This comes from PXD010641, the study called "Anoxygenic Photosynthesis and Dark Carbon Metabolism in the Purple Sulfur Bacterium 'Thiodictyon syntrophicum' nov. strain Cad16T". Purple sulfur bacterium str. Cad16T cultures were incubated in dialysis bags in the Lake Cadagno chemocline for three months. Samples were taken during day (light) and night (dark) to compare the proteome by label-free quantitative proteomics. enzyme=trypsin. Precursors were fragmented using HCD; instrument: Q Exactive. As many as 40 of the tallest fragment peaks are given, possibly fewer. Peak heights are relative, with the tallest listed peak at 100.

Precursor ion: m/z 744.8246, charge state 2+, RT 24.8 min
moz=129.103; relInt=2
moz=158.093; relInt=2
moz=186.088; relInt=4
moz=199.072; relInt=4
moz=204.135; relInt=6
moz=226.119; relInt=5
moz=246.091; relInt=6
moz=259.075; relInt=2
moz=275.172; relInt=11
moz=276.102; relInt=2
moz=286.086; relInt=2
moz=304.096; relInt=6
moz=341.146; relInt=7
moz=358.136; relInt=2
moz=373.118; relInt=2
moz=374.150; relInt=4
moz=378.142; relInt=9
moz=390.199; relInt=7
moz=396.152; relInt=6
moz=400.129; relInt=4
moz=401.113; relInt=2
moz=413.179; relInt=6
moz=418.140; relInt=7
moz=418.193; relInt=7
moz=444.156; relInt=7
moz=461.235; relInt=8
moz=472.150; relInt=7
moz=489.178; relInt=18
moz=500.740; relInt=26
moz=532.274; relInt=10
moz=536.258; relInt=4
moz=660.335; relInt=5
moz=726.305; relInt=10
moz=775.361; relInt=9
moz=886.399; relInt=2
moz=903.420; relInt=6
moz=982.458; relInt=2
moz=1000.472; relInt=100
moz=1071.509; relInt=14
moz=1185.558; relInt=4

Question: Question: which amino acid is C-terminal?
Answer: Lysine [K].

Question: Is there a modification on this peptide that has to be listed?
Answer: No, nothing to report.

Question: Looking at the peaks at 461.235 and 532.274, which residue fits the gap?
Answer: The spacing comes out at 71.039. That corresponds to alanine (A), residue mass 71.037.

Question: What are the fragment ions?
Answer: 204.14 -> y2+ +GK | 275.17 -> y3+ +A | 390.20 -> y4+ +D | 461.24 -> y5+ +A | 532.27 -> y6+ +A | 660.34 -> y7+ +Q | 775.36 -> y8+ +D | 903.42 -> y9+ +Q | 1000.47 -> y10+ +P | 500.74 -> y10++ | 1071.51 -> y11+ +A | 536.26 -> y11++ | 1185.56 -> y12+ +N | 304.10 -> b3+ +DGM | 418.14 -> b4+ +N | 489.18 -> b5+ +A | 129.10 -> y1-H2O+ | 886.40 -> y9-NH3+ | 982.46 -> y10-H2O+ | 286.09 -> b3-H2O+ | 400.13 -> b4-H2O+ | 401.11 -> b4-NH3+ | 472.15 -> b5-NH3+ | 276.10 -> a3+ | 158.09 -> internal NA-CO | 186.09 -> internal NA | 226.12 -> internal PQ | 246.09 -> internal MN | 341.15 -> internal PQD | 374.15 -> internal GMNA

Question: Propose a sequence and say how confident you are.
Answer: DGMNAPQDQAADAGK
Probability correct: 99%
Runners-up: none found